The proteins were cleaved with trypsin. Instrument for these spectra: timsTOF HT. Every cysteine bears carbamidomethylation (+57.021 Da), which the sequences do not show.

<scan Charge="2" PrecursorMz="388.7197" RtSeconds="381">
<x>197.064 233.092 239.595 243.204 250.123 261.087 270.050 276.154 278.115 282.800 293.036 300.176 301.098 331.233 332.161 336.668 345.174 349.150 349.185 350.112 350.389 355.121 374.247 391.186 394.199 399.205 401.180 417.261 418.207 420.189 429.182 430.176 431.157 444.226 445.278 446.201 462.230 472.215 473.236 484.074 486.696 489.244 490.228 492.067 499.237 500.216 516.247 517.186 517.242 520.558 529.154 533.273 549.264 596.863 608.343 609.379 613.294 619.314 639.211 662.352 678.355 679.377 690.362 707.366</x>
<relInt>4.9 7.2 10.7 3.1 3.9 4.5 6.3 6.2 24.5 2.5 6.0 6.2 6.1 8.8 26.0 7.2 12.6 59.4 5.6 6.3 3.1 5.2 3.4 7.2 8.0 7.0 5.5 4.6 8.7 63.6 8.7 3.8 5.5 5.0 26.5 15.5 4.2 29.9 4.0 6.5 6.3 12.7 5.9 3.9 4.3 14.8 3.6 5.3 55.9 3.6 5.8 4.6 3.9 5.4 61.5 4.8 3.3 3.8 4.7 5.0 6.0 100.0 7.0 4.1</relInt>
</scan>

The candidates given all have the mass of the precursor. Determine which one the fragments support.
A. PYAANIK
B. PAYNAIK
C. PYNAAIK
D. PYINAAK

B - PAYNAIK.

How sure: secure, 98%
Matched peaks: y6 (679.377), int AYNA (420.189), y5 (608.343), int AYN (349.150), b5 (517.242), y4 (445.278), b3 (332.161), int YN (278.115), b4 (446.201), b5-NH3 (500.216), a5 (489.244), y3 (331.233), a4 (418.207), b4-NH3 (429.182), y6-NH3 (662.352), b6-NH3 (613.294)